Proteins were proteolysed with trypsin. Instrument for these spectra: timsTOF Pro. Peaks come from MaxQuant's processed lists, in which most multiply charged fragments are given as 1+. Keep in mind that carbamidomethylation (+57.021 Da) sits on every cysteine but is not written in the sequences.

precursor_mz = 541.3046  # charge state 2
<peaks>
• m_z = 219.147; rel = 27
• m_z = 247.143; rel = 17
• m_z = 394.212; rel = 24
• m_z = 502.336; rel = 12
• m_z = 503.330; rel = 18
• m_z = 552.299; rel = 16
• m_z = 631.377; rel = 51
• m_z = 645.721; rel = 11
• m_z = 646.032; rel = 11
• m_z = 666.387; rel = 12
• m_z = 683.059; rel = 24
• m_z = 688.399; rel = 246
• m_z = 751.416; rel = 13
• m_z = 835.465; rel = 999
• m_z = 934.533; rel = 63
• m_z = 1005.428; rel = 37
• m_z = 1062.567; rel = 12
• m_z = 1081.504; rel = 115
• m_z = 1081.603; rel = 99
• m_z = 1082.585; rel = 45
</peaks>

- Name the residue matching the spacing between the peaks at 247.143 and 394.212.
  The gap equals 147.069 and corresponds to phenylalanine (F), which has a residue mass of 147.068.

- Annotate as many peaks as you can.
  502.336 y3 +K[hydroxyisobutyryl]IR, 631.377 y4 +E, 688.399 y5 +G, 835.465 y6 +F, 934.533 y7 +V, 247.143 b2 +FV, 394.212 b3 +F, 219.147 a2, 1081.603 prec

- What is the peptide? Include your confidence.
  FVFGEK[hydroxyisobutyryl]IR (prob. 90%)